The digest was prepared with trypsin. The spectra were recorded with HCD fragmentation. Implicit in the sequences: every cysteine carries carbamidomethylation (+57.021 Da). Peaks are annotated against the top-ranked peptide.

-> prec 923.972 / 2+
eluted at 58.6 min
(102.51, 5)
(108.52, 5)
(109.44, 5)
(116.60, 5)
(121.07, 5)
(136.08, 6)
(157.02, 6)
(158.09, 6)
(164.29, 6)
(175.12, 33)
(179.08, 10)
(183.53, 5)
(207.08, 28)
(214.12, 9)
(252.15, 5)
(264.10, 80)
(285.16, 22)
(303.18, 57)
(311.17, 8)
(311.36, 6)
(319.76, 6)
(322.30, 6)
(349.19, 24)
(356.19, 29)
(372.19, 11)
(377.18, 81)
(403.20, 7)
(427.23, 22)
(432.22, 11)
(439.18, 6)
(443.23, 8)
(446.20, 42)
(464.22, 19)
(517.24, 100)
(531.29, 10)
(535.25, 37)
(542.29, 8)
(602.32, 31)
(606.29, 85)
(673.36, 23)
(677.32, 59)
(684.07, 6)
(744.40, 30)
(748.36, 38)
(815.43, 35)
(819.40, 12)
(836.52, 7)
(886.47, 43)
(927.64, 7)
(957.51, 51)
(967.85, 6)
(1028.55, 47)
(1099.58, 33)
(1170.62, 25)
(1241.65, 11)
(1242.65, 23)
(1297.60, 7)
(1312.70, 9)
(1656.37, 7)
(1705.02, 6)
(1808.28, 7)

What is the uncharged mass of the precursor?
1845.929 Da; that is (m/z − 1.00728) times 2.

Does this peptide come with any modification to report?
Yes, record carbamylation on the N-terminus.

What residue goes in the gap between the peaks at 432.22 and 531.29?
For a gap of 99.07, the match is valine (V), with residue mass 99.07.

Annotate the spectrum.
ion	m/z
imm(Y)	136.08
y1-NH3	158.09
y1	175.12
a1	179.08
b1	207.08
int(AAA)	214.12
b2	264.10
int(AAAA)	285.16
y2	303.18
a3	349.19
b3	377.18
y3	432.22
b4-H2O	446.20
b4	464.22
b5-H2O	517.24
y4	531.29
b5	535.25
y5	602.32
b6	606.29
y6	673.36
b7	677.32
y7	744.40
b8	748.36
y8	815.43
b9	819.40
y9	886.47
y10	957.51
y11	1028.55
y12	1099.58
y13	1170.62
y14	1241.65
y15	1312.70

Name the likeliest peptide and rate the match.
[+43.0058]-YGLSAAAAAAAAAAAAVEQR (99%)

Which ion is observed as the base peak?
The ion at m/z 517.24 is b5-H2O, corresponding to the first 5 residues (YGLSA), charge 1+ after loss of water.

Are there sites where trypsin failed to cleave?
No.

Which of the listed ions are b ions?
b1, b2, b3, b4, b5, b6, b7, b8 and b9.

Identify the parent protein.
Probable E3 ubiquitin-protein ligase IRF2BPL (IRF2BPL, Q9H1B7), residues 149 to 168.